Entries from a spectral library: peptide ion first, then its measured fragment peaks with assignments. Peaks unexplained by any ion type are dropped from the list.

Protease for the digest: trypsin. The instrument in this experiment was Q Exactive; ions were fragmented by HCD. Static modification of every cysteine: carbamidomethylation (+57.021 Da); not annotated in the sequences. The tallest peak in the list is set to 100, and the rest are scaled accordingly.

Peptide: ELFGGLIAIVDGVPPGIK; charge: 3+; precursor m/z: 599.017
  1065.626:2 [y_11]
  994.593:2 [y_10]
  914.530:1 [b_9]
  881.507:12 [y_9]
  863.495:2 [y_9-H2O]
  801.448:9 [b_8]
  782.438:26 [y_8]
  773.455:2 [a_8]
  764.425:2 [y_8-H2O]
  730.411:6 [b_7]
  712.401:5 [b_7-H2O]
  702.418:2 [a_7]
  667.412:16 [y_7]
  617.328:9 [b_6]
  610.390:4 [y_6]
  589.334:4 [a_6]
  511.323:100 [y_5]
  504.243:2 [b_5]
  486.234:13 [b_5-H2O]
  476.250:1 [a_5]
  429.212:3 [b_4-H2O]
  414.270:15 [y_4]
  375.202:6 [LFGG internal]
  372.190:3 [b_3-H2O]
  369.176:1 [DGVP internal]
  365.217:9 [PPGI internal]
  355.232:1 [GLIA internal]
  341.217:3 [GGLI internal]
  328.186:1 [IVD internal]
  317.218:3 [y_3]
  298.213:2 [LIA internal]
  284.196:2 [GLI internal]
  272.123:7 [VDG internal]
  268.165:3 [PGI internal]
  262.118:4 [FGG internal]
  260.196:1 [y_2]
  256.165:2 [y_5²⁺]
  252.133:4 [PPG internal]
  243.133:5 [b_2]
  228.134:3 [GGL internal]
  225.123:2 [b_2-H2O]
  215.139:14 [a_2]
  215.102:4 [VD internal]
  213.159:2 [IV internal]
  205.096:1 [FG internal]
  197.128:6 [VP internal]
  187.107:2 [VD-CO internal]
  185.164:3 [IV-CO internal]
  185.128:3 [IA internal]
  157.133:4 [IA-CO internal]
  155.081:2 [PG internal]
  147.112:2 [y_1]
  130.086:1 [y_1-NH3]
  129.102:2 [y_1-H2O]
Chance of being right: 99%

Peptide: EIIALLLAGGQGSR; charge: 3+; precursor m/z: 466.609
  858.477:5 [y_9]
  745.393:23 [y_8]
  653.422:12 [b_6]
  635.408:3 [b_6-H2O]
  632.309:85 [y_7]
  615.284:3 [y_7-NH3]
  561.273:100 [y_6]
  544.243:6 [y_6-NH3]
  540.338:30 [b_5]
  522.328:15 [b_5-H2O]
  512.343:7 [a_5]
  504.251:25 [y_5]
  447.230:11 [y_4]
  430.203:7 [y_4-NH3]
  427.254:37 [b_4]
  411.295:12 [IIAL internal]
  409.243:33 [b_4-H2O]
  399.259:3 [a_4]
  356.217:17 [b_3]
  338.206:25 [b_3-H2O]
  319.172:27 [y_3]
  314.145:3 [AGGQ internal]
  302.145:5 [y_3-NH3]
  298.212:28 [IIA internal]
  262.151:3 [y_2]
  252.629:3 [y_5²⁺]
  244.117:4 [y_5-NH3²⁺]
  243.133:25 [b_2]
  243.108:5 [GGQ internal]
  227.175:20 [II internal]
  225.123:5 [b_2-H2O]
  215.139:43 [a_2]
  215.113:4 [y_4-H2O²⁺]
  199.180:32 [II-CO internal]
  186.087:7 [GQ internal]
  185.128:32 [IA internal]
  175.119:29 [y_1]
  158.092:9 [y_1-NH3]
  157.133:20 [IA-CO internal]
  129.066:16 [AG internal]
  115.050:7 [GG internal]
  112.087:4 [Imm-R-NH3]
  102.055:7 [a_1]
  101.071:10 [Imm-Q]
Chance of being right: 95%

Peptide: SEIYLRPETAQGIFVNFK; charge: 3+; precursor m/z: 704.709
  1350.706:4 [y_12]
  1345.672:5 [b_12]
  1160.594:7 [b_10]
  1132.596:6 [a_10]
  1089.566:3 [b_9]
  988.514:4 [b_8]
  952.522:4 [y_8]
  949.023:26 [y_16²⁺+i]
  948.522:21 [y_16²⁺]
  940.010:3 [y_16-NH3²⁺]
  935.499:5 [y_8-NH3]
  892.481:36 [y_15²⁺+i]
  891.979:29 [y_15²⁺]
  883.470:6 [y_15-NH3²⁺]
  824.465:20 [y_7]
  810.949:16 [y_14²⁺+i]
  810.448:13 [y_14²⁺]
  802.434:4 [y_14-NH3²⁺+i]
  801.936:3 [y_14-NH3²⁺]
  767.445:5 [y_6]
  762.411:8 [b_6]
  754.408:6 [y_13²⁺+i]
  753.905:5 [y_13²⁺]
  745.393:4 [b_6-NH3]
  654.360:30 [y_5]
  546.339:5 [IYLR internal]
  507.292:17 [y_4]
  490.266:3 [y_4-NH3]
  433.255:5 [YLR internal]
  408.224:30 [y_3]
  391.197:12 [y_3-NH3]
  361.186:10 [FVN internal]
  330.165:24 [b_3]
  318.181:7 [GIF internal]
  312.155:6 [b_3-H2O]
  302.170:3 [a_3]
  294.181:24 [y_2]
  277.154:8 [y_2-NH3]
  276.170:3 [y_2-H2O]
  262.118:3 [NF internal]
  247.144:5 [FV internal]
  234.123:7 [NF-CO internal]
  227.102:4 [PE internal]
  219.149:7 [FV-CO internal]
  217.082:100 [b_2]
  214.119:5 [VN internal]
  189.087:69 [a_2]
  147.113:12 [y_1]
Chance of being right: 99%

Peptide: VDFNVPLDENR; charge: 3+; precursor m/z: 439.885
  743.367:83 [y_6]
  726.342:5 [y_6-NH3]
  646.314:63 [y_5]
  575.281:17 [b_5]
  558.254:5 [b_5-NH3]
  547.287:7 [a_5]
  533.231:100 [y_4]
  516.203:6 [y_4-NH3]
  476.213:35 [b_4]
  458.202:4 [b_4-H2O]
  448.218:12 [a_4]
  418.204:43 [y_3]
  401.177:4 [y_3-NH3]
  400.193:5 [y_3-H2O]
  377.145:31 [DFN internal]
  372.187:34 [y_6²⁺]
  362.170:17 [b_3]
  361.186:7 [FNV internal]
  326.170:11 [PLD internal]
  289.161:45 [y_2]
  272.135:14 [y_2-NH3]
  263.102:21 [DF internal]
  262.118:52 [FN internal]
  245.076:16 [DE internal]
  244.092:4 [EN internal]
  235.107:26 [DF-CO internal]
  234.123:8 [FN-CO internal]
  229.118:7 [LD internal]
  226.082:3 [EN-H2O internal]
  217.082:5 [DE-CO internal]
  215.102:25 [b_2]
  214.118:10 [NV internal]
  211.144:10 [PL internal]
  201.123:9 [LD-CO internal]
  197.128:26 [VP internal]
  187.107:14 [a_2]
  186.124:15 [NV-CO internal]
  183.149:38 [PL-CO internal]
  175.119:46 [y_1]
  169.133:4 [VP-CO internal]
  158.092:9 [y_1-NH3]
  120.081:91 [Imm-F]
  112.087:4 [Imm-R-NH3]
  102.055:17 [Imm-E]
Chance of being right: 99%

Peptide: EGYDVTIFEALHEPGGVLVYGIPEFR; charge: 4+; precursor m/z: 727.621
  1697.771:3 [b_16-H2O]
  1504.695:4 [b_13]
  1487.690:3 [b_13-H2O+i]
  1486.686:3 [b_13-H2O]
  980.514:16 [y_8]
  908.431:5 [b_17²⁺+i]
  907.930:3 [b_17²⁺]
  881.450:65 [y_7]
  858.396:5 [b_16²⁺]
  760.350:6 [b_7-H2O]
  718.387:71 [y_6]
  665.277:3 [b_6]
  661.366:11 [y_5]
  647.267:10 [b_6-H2O]
  564.230:6 [b_5]
  548.282:100 [y_4]
  546.219:6 [b_5-H2O]
  536.234:7 [a_5]
  531.255:14 [y_4-NH3]
  465.161:10 [b_4]
  451.229:8 [y_3]
  447.150:25 [b_4-H2O]
  374.170:3 [PEF internal]
  336.119:4 [GYD internal]
  332.123:8 [b_3-H2O]
  322.187:34 [y_2]
  320.160:6 [VYG internal]
  311.170:5 [PGGV internal]
  305.161:6 [y_2-NH3]
  279.097:5 [YD internal]
  277.118:3 [FE internal]
  274.644:14 [y_4²⁺]
  267.108:4 [HE internal]
  263.139:4 [VY internal]
  235.144:6 [VY-CO internal]
  227.102:7 [EP internal]
  221.092:7 [GY internal]
  215.102:3 [DV internal]
  213.159:4 [VL internal]
  212.102:4 [PGG internal]
  201.123:5 [VT internal]
Chance of being right: 99%